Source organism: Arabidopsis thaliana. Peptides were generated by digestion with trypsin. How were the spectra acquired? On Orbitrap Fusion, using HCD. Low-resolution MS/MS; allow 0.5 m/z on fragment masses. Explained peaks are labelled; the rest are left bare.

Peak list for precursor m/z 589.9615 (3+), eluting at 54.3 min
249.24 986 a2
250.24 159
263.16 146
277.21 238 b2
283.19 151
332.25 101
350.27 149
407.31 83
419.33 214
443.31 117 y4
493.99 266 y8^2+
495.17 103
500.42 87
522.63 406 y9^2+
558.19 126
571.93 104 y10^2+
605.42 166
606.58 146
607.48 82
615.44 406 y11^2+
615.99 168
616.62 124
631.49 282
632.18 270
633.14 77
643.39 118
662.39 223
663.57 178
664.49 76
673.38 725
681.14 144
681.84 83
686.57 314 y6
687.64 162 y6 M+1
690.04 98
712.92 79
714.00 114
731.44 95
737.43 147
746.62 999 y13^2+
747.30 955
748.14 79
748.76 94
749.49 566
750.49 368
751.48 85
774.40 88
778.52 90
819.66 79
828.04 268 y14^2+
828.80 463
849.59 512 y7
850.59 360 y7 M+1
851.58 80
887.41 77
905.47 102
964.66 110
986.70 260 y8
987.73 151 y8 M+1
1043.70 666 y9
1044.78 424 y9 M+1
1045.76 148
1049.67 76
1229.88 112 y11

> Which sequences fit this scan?
* LYFDSVGHYSRPDVL	99%

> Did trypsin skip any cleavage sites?
Missed cleavages: none.

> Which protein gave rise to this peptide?
Nitrilase 1 (NIT1, P32961), residues 305 to 319; number of other genes with the same peptide: 3.